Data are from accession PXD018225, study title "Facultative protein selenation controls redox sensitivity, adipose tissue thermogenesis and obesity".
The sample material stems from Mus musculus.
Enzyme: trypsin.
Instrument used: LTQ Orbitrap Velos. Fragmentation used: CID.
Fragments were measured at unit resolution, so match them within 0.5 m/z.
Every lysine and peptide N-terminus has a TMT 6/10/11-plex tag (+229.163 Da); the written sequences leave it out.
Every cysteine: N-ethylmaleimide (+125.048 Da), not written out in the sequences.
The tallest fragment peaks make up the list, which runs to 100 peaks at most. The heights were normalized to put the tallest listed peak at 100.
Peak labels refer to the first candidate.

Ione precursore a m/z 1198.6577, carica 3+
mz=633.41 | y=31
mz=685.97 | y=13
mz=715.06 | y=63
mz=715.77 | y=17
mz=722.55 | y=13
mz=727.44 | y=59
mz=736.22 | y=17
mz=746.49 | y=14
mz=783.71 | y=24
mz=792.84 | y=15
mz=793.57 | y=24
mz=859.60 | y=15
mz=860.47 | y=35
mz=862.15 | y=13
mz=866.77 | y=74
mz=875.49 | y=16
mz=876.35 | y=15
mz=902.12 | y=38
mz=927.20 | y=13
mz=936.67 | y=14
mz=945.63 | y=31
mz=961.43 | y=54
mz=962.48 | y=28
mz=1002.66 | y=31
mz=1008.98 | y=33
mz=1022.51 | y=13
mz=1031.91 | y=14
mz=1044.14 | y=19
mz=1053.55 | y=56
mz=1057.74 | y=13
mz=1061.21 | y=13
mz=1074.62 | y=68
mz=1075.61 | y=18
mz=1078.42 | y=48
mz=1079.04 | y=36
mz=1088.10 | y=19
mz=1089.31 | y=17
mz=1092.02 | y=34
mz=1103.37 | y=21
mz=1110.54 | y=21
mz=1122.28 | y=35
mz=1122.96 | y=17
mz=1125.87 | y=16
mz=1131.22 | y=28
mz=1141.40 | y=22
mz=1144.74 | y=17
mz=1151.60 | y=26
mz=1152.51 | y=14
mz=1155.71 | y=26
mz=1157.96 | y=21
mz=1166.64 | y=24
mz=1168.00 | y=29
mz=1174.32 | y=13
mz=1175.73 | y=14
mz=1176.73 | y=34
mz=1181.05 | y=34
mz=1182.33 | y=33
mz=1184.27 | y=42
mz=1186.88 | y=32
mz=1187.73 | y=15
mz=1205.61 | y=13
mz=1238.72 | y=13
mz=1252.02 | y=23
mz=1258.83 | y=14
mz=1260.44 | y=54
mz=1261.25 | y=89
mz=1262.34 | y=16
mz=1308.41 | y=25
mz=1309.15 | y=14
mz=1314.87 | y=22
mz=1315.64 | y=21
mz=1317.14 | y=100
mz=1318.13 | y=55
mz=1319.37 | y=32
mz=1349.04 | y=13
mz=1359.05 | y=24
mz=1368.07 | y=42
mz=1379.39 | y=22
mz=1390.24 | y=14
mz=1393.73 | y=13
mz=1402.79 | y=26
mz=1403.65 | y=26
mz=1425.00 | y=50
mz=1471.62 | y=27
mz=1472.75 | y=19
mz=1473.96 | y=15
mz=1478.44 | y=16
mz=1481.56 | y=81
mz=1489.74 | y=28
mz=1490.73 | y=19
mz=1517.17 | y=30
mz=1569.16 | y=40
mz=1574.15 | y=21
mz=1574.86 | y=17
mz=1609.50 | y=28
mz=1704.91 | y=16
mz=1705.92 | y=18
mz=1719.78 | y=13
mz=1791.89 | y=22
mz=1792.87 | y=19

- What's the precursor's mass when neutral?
  (m/z − 1.00728) × 3 = 3592.951 Da.

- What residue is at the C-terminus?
  R, that is, arginine.

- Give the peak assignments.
  633.41  y6
685.97  b8^2
746.49  y7
860.47  y8
866.77  b11^2
902.12  b12^2
945.63  b13^2 or b4-17
961.43  y9
1002.66  b14^2
1053.55  b15^2
1074.62  y10
1075.61  y10 isotope
1131.22  b17-18^2
1181.05  y22^2
1260.44  b19^2
1317.14  b20^2 or y25^2
1368.07  b21^2
1390.24  y26^2
1402.79  y13
1403.65  y13 isotope
1425.00  b22^2
1481.56  b23^2
1489.74  y14
1490.73  y14 isotope
1517.17  b24^2
1569.16  y27^2
1574.15  b25^2
1609.50  b26^2
1704.91  y16
1705.92  y16 isotope
1791.89  y17
1792.87  y17 isotope

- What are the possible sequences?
  LDKFAAEHTIFASNTSSLQITNIANATTR
Confidence: 99%